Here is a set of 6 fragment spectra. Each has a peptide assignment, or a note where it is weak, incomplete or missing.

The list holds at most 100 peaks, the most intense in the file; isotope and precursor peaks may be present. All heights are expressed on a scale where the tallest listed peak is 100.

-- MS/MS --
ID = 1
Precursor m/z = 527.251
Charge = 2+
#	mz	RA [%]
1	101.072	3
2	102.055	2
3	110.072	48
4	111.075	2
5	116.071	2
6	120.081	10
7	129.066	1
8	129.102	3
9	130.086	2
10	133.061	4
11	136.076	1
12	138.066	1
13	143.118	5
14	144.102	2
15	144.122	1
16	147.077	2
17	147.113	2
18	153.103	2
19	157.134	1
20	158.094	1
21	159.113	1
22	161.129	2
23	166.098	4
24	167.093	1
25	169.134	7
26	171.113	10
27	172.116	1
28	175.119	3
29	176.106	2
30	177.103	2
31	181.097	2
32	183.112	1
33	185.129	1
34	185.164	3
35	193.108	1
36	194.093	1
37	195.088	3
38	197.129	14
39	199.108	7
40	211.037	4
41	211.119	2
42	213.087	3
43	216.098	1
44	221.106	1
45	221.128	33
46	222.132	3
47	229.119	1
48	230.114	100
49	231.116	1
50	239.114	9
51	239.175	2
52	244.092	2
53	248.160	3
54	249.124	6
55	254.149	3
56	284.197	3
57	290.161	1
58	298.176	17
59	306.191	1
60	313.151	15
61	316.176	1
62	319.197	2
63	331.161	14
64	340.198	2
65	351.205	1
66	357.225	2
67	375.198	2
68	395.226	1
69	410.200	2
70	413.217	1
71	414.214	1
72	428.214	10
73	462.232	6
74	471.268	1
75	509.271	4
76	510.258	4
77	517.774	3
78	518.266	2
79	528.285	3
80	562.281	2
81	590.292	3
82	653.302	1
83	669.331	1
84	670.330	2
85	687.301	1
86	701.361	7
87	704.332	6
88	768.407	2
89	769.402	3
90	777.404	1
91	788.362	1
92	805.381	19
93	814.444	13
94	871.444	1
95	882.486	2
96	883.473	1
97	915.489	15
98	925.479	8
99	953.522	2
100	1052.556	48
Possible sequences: {"TFTNQSGE(+14.02)R": "75%"}
Assigned peaks: 101.072 -> immonium Q | 120.081 -> immonium F | 158.094 -> y1-NH3 | 175.119 -> y1 | 221.128 -> a2 | 222.132 -> a2+i | 249.124 -> b2 | 375.198 -> y3 | 462.232 -> y4 | 590.292 -> y5 | 687.301 -> y6-NH3 | 704.332 -> y6 | 788.362 -> y7-NH3 | 805.381 -> y7

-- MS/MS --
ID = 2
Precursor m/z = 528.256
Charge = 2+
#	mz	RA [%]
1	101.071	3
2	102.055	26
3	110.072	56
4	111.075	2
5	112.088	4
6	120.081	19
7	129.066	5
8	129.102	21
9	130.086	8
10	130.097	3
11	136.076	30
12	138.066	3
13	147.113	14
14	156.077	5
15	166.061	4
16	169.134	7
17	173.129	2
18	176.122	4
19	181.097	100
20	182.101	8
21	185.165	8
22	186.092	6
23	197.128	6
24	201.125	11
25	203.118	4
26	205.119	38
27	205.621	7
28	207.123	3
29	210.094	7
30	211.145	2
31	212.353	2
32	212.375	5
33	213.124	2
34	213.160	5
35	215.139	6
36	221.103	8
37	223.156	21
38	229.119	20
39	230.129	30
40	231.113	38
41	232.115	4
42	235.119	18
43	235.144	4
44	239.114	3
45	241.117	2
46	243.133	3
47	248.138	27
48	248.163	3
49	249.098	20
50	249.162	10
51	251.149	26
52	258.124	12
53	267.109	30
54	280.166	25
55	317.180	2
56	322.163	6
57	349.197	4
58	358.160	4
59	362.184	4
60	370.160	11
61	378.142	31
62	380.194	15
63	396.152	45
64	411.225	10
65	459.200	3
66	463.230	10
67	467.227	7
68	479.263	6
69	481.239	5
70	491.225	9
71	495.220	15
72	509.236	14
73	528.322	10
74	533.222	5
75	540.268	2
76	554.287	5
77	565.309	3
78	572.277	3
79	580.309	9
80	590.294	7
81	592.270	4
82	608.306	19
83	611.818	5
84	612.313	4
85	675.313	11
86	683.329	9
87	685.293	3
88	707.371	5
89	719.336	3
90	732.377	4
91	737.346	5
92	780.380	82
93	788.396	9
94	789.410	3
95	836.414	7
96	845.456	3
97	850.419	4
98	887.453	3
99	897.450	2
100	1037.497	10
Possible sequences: {"QFPEE(+14.02)YTK": "60%", "QFPE(+14.02)EYTK": "25%"}
Too few site-determining ions to place the modification firmly.
Assigned peaks (best match): 101.071 -> a1 | 102.055 -> immonium E | 120.081 -> immonium F | 129.102 -> y1-H2O | 130.086 -> y1-NH3 | 136.076 -> immonium Y | 147.113 -> y1 | 248.138 -> a2 | 248.163 -> y2 | 258.124 -> b2-H2O | 411.225 -> y3 | 554.287 -> y4 | 683.329 -> y5 | 780.380 -> y6

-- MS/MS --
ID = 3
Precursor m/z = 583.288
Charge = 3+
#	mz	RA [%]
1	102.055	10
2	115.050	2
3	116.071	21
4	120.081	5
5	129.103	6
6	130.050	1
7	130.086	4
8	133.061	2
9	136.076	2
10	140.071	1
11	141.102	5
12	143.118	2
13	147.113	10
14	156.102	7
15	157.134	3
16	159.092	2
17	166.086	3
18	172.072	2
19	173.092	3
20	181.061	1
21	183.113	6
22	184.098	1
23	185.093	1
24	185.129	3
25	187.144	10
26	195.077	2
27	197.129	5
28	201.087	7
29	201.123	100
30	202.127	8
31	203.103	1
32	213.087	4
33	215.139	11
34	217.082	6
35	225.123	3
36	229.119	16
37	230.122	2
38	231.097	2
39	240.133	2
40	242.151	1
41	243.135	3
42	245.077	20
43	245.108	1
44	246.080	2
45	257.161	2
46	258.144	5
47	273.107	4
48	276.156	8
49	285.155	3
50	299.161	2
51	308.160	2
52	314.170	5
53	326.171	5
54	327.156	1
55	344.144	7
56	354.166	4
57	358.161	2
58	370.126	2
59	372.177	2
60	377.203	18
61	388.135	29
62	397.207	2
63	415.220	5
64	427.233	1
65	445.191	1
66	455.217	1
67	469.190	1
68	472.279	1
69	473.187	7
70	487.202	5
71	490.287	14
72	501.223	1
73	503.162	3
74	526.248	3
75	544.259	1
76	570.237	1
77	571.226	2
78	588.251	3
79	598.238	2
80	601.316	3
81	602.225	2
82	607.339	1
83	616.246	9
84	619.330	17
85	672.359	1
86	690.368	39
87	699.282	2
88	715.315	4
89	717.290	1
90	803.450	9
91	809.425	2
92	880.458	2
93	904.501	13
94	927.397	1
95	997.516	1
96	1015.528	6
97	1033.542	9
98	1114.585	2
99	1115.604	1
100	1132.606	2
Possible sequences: unknown

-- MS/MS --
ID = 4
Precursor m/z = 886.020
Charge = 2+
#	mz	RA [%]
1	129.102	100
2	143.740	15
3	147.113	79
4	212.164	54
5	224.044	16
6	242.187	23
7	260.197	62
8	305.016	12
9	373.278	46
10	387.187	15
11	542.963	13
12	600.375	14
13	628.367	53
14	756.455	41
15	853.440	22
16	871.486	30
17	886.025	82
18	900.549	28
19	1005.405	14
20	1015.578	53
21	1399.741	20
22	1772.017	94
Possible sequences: {"KLSEGIKN(+0.98)GVGNSILIK": "90%"}
Molecular formula: C78H139N21O25 | Calculated monoisotopic mass: 1770.0251 Da
Assigned peaks: 129.102 -> y1-H2O | 147.113 -> y1 | 242.187 -> b2 | 260.197 -> y2 | 373.278 -> y3 | 387.187 -> int(LSEG) | 600.375 -> a6 | 628.367 -> b6 | 756.455 -> b7 | 871.486 -> b8 | 886.025 -> p(2+) | 900.549 -> y9 | 1015.578 -> y10

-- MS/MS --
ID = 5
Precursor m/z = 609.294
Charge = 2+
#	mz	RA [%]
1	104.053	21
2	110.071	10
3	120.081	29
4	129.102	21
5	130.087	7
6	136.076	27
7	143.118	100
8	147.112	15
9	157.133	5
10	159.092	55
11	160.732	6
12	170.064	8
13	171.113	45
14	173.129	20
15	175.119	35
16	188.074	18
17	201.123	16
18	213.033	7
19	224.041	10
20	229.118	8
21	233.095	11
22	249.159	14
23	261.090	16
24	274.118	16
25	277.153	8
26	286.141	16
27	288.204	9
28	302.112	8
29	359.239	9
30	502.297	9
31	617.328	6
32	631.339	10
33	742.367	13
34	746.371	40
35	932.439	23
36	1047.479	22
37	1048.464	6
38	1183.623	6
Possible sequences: {"GLDWDEE(+14.02)ALR": "80%"}
Assigned peaks: 143.118 -> a2 | 159.092 -> immonium W | 171.113 -> b2 | 175.119 -> y1 | 201.123 -> int(LD-CO) | 229.118 -> int(LD) | 274.118 -> int(DW-CO) | 286.141 -> b3 | 288.204 -> y2 | 302.112 -> int(DW) | 359.239 -> y3 | 502.297 -> y4 | 631.339 -> y5 | 746.371 -> y6 | 932.439 -> y7 | 1047.479 -> y8

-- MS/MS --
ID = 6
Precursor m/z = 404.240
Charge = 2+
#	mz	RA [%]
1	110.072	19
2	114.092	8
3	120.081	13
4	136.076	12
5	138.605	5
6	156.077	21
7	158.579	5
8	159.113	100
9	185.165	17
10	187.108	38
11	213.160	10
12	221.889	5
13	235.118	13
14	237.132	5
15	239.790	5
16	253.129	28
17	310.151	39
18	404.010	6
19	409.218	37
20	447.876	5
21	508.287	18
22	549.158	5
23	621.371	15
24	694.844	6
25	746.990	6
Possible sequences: {"SVIVVGPH": "99%"}
Molecular formula: C37H62N10O10 | Calculated monoisotopic mass: 806.4650 Da | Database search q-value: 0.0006
Assigned peaks: 110.072 -> immonium H | 156.077 -> y1 | 159.113 -> a2 | 185.165 -> int(VI-CO) | 187.108 -> b2 | 213.160 -> int(VI) | 235.118 -> y2-H2O | 253.129 -> y2 | 310.151 -> y3 | 409.218 -> y4 | 508.287 -> y5 | 621.371 -> y6

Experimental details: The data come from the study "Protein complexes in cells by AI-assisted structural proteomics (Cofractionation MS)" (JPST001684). Biological source: Bacillus subtilis subsp. subtilis str. 168. The protease here was trypsin. For these measurements the instrument was Q Exactive.